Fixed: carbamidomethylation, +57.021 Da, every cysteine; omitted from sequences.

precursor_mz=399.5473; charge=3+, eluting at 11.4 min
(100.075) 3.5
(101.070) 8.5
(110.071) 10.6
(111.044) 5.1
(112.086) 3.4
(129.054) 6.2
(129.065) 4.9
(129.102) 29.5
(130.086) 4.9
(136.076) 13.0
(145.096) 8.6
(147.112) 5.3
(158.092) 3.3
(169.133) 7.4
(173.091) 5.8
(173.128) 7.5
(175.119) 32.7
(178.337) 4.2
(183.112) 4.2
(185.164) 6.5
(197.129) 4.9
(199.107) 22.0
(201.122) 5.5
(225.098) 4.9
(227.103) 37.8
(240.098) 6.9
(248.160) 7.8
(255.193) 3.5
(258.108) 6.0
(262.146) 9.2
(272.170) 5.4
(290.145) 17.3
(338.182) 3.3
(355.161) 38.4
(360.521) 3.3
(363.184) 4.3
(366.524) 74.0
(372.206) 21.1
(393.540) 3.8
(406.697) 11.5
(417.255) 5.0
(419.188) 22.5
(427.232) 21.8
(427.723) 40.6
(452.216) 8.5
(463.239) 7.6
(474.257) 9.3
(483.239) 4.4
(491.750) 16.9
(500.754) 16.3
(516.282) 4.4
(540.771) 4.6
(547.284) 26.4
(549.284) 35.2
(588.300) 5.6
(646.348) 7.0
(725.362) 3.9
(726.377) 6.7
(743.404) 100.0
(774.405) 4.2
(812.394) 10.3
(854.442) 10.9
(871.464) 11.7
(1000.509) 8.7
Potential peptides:
1. VPEQPVKEDR - near certain, 99%
Chemical formula: C51H85N15O18
Calculated monoisotopic mass: 1195.6197 Da
Explained intensity: 73%
Bond coverage: 9 of 9
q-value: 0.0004
Protein: A-kinase anchor protein 3 (AKAP3, O75969)
Position in protein: 617-626
Taxon: Homo sapiens
Neutral mass: 1195.620 Da
Fragment assignments:
(100.075) 3.5 <unknown>
(101.070) 8.5 <imm. Q>
(110.071) 10.6 <unknown>
(111.044) 5.1 <unknown>
(112.086) 3.4 <imm. R-NH3>
(129.054) 6.2 <unknown>
(129.065) 4.9 <unknown>
(129.102) 29.5 <unknown>
(130.086) 4.9 <unknown>
(136.076) 13.0 <unknown>
(145.096) 8.6 <unknown>
(147.112) 5.3 <unknown>
(158.092) 3.3 <y1-NH3>
(169.133) 7.4 <a2>
(173.091) 5.8 <unknown>
(173.128) 7.5 <unknown>
(175.119) 32.7 <y1>
(178.337) 4.2 <unknown>
(183.112) 4.2 <unknown>
(185.164) 6.5 <unknown>
(197.129) 4.9 <b2>
(199.107) 22.0 <internal-PE-CO>
(201.122) 5.5 <unknown>
(225.098) 4.9 <unknown>
(227.103) 37.8 <internal-PE>
(240.098) 6.9 <internal-EQ-H2O>
(248.160) 7.8 <unknown>
(255.193) 3.5 <unknown>
(258.108) 6.0 <internal-EQ>
(262.146) 9.2 <unknown>
(272.170) 5.4 <unknown>
(290.145) 17.3 <y2>
(338.182) 3.3 <unknown>
(355.161) 38.4 <internal-PEQ>
(360.521) 3.3 <unknown>
(363.184) 4.3 <unknown>
(366.524) 74.0 <y9+++>
(372.206) 21.1 <y6++>
(393.540) 3.8 <p-H2O+++>
(406.697) 11.5 <unknown>
(417.255) 5.0 <unknown>
(419.188) 22.5 <y3>
(427.232) 21.8 <y7-H2O++>
(427.723) 40.6 <y7-NH3++>
(452.216) 8.5 <internal-PEQP>
(463.239) 7.6 <unknown>
(474.257) 9.3 <unknown>
(483.239) 4.4 <unknown>
(491.750) 16.9 <y8-H2O++>
(500.754) 16.3 <y8++>
(516.282) 4.4 <unknown>
(540.771) 4.6 <y9-NH3++>
(547.284) 26.4 <y4>
(549.284) 35.2 <y9++>
(588.300) 5.6 <unknown>
(646.348) 7.0 <y5>
(725.362) 3.9 <unknown>
(726.377) 6.7 <y6-NH3>
(743.404) 100.0 <y6>
(774.405) 4.2 <unknown>
(812.394) 10.3 <unknown>
(854.442) 10.9 <y7-NH3>
(871.464) 11.7 <y7>
(1000.509) 8.7 <y8>

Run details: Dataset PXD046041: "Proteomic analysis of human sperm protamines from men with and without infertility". The sample was taken from Homo sapiens. Sample conditions: material: sperm; extract: acid-extracted protamines, gel bands of protamine 1 and 2. The digest was prepared with trypsin. Mass spectrometer: Orbitrap Fusion Lumos.